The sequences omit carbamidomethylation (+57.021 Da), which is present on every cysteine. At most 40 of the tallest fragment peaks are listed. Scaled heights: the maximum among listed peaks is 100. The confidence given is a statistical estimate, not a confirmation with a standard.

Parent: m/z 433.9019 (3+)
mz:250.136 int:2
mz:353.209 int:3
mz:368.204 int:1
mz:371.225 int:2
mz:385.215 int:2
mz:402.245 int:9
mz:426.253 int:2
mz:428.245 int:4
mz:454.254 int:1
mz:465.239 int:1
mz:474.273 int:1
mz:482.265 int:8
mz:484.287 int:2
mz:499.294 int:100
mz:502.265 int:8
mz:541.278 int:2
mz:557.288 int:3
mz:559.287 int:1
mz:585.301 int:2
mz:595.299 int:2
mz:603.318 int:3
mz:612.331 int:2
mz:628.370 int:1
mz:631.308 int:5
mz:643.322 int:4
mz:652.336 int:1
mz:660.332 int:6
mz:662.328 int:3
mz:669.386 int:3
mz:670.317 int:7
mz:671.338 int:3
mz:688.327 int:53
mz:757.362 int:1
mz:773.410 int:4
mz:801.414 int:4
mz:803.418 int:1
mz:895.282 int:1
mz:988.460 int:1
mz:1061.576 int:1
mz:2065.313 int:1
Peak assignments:
| m/z | ion |
|---|---|
| 402.245 | y3 |
| 499.294 | y4 |
| 465.239 | y8++ |
| 371.225 | b3 |
| 502.265 | b4 |
| 631.308 | b5 |
| 688.327 | b6 |
| 801.414 | b7 |
| 385.215 | y3-NH3 |
| 482.265 | y4-NH3 |
| 670.317 | b6-H2O |
| 474.273 | a4 |
| 660.332 | a6 |
Ranked matches:
1. KLEMEGLPNLR [very strong]
Formula: C56H98N16O17S; Monoisotopic mass: 1298.7017 Da; Intensity explained: 79%; Taxon: Periconia digitata; Precursor neutral mass: 1298.684 Da; Stretches of unproven order: K1-E3, N9-R11

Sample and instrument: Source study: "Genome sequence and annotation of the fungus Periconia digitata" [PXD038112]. Organism: Periconia digitata. The digesting enzyme was trypsin. MS used: timsTOF Pro.